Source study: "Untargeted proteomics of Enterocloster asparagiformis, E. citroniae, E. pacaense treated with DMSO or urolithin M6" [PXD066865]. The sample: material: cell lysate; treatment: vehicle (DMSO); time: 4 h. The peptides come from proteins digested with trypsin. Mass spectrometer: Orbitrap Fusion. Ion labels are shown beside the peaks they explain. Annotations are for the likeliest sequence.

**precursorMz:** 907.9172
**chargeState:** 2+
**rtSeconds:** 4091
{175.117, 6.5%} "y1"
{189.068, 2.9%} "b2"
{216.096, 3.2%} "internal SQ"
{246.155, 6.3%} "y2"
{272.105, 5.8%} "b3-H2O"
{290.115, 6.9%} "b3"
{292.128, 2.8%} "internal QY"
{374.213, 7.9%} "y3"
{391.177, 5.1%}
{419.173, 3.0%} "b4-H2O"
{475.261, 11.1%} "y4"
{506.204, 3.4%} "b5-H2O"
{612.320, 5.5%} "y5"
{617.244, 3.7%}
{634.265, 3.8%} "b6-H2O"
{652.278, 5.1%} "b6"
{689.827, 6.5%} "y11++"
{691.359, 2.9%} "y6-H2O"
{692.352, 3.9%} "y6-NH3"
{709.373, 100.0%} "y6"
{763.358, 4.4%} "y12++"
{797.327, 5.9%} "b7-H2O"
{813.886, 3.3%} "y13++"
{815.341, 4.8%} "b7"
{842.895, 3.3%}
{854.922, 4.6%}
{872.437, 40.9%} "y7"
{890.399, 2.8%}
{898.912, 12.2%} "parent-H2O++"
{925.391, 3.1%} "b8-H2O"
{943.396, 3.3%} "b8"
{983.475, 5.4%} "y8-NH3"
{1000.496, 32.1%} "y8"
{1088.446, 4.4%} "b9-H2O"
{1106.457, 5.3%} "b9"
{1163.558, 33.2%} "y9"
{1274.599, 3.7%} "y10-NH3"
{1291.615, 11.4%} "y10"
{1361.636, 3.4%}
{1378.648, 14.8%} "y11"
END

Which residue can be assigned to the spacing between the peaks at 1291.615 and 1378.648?
Spacing 87.033 -> serine (S), residue mass 87.032.

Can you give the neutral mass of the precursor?
M = (m/z − 1.00728) × 2 = 1813.820 Da.

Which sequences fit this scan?
1. MGTFSQYQYPHTQAR, 99%

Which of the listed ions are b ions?
b2, b3, b6, b7, b8 and b9.